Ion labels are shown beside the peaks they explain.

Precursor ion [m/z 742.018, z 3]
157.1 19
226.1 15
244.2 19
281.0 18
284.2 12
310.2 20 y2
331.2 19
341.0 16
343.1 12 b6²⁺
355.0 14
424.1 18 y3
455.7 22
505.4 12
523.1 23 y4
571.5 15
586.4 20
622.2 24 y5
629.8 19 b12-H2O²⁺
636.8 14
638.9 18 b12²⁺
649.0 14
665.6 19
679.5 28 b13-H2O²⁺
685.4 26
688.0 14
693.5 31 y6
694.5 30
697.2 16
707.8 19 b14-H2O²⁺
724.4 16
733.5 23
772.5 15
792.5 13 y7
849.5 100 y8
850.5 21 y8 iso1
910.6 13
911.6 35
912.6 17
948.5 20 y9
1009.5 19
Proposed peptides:
  MMHGDISSSQDSVGVAVVNYK 99%
PTMs: none
Elemental formula: C93H150N26O33S2
Precursor neutral mass: 2223.032 Da
Order taken from the database: M1-I6, S7-S12, Y20-K21

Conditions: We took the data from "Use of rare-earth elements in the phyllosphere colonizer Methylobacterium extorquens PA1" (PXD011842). The sample was taken from Methylorubrum extorquens PA1. Recorded for this sample: strain: PA1; material: bacterial cells; setting: in planta (Arabidopsis thaliana phyllosphere). The digesting enzyme was trypsin. The peptide ions were fragmented by HCD; the mass spectrometer was Orbitrap Fusion. Expect fragment mass errors of up to 0.5 m/z.